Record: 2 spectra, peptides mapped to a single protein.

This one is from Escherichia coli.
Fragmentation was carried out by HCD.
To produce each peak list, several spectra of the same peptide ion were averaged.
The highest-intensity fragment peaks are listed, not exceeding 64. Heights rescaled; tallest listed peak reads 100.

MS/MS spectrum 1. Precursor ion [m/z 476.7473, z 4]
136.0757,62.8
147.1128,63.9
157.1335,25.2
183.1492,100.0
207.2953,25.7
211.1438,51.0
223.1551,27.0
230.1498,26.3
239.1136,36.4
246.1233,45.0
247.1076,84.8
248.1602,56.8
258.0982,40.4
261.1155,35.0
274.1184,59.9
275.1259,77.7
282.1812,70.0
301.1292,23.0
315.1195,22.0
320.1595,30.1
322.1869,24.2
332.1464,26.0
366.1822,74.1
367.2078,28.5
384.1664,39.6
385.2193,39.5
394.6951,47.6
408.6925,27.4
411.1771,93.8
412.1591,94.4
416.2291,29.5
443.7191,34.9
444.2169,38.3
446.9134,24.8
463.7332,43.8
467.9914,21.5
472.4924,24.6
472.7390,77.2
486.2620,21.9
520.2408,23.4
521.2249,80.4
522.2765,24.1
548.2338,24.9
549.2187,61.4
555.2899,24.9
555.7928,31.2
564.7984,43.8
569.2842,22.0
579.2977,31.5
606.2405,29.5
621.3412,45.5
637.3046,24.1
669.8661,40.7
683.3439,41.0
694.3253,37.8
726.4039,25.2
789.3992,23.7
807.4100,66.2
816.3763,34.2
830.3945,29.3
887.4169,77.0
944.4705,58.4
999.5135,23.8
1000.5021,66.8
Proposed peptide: QYHHPLAIHLDH(cam)HTK, probability 85%; QYHHPLAIHLD(cam)HHTK, probability 10%
Peak identities under the best match: {"internal PL-CO": 183.1492, "b3-NH3": 412.1591, "b3-H2O": 411.1771, "internal HH": 275.1259, "y7^2+": 472.7390, "internal HLD": 366.1822, "internal PLA": 282.1812, "y6": 807.4100, "y1": 147.1128, "imm Y": 136.0757, "b4-NH3": 549.2187, "b2-H2O": 274.1184, "y7": 944.4705, "y2": 248.1602, "internal PL": 211.1438, "y10^2+": 621.3412, "y7-H2O^2+": 463.7332, "y9^2+": 564.7984, "y11^2+": 669.8661, "y3": 385.2193, "y5": 694.3253, "internal HT": 239.1136, "y4": 579.2977, "y9-H2O^2+": 555.7928, "b7-NH3": 830.3945, "y3-H2O": 367.2078, "y2-H2O": 230.1498, "internal H(cam)H": 332.1464, "b4-H2O": 548.2338, "y11^3+": 446.9134, "precursor-NH3^4+": 472.4924, "internal AIH": 322.1869, "y6-H2O": 789.3992, "internal YH": 301.1292}

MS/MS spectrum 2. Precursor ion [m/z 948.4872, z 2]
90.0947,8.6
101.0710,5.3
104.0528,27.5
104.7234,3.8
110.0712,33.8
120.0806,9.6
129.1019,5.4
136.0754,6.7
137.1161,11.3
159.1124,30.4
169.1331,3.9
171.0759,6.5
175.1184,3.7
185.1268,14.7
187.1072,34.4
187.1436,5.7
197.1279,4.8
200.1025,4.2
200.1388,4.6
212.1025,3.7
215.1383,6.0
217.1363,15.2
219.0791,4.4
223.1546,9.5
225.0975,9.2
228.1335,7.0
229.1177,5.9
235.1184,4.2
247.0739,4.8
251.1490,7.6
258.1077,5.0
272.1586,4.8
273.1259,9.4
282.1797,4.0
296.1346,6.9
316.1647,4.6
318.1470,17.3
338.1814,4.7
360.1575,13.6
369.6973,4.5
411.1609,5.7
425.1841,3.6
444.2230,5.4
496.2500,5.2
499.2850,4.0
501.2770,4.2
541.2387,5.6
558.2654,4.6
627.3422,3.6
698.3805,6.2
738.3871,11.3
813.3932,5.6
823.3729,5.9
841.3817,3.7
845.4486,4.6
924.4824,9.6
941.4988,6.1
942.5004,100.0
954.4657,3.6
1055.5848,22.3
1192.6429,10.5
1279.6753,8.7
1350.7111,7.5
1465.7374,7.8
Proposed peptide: SVMIDASHLPFAQNISR(+10), probability 99%
Peak identities: {"y8": 942.5004, "b2": 187.1072, "imm H": 110.0712, "a2": 159.1124, "imm M": 104.0528, "y9": 1055.5848, "b3": 318.1470, "y1": 185.1268, "internal MID": 360.1575, "y10": 1192.6429, "y8-H2O": 924.4824, "imm F": 120.0806, "internal HL-CO": 223.1546, "internal SH": 225.0975, "y11": 1279.6753, "y13": 1465.7374, "internal HL": 251.1490, "y12": 1350.7111, "internal NI": 228.1335, "internal ASH": 296.1346, "y6": 698.3805, "b8-H2O": 823.3729, "internal ID": 229.1177, "internal DASH": 411.1609, "a8": 813.3932, "internal PFAQ": 444.2230, "imm Q": 101.0710, "y2": 272.1586, "internal SHL": 338.1814, "internal PFAQN": 558.2654, "internal PFA": 316.1647, "y7": 845.4486, "internal NI-CO": 200.1388, "internal AQ": 200.1025, "y4": 499.2850, "b8": 841.3817, "b9": 954.4657, "y5": 627.3422}

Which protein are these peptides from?
D-tagatose-1,6-bisphosphate aldolase subunit GatY (gatY, P0C8J6).

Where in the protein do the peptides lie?
QYHHPLAIHLDHHTK (72-86), SVMIDASHLPFAQNISR (100-116).

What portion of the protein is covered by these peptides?
Coverage 11% (32/284 residues).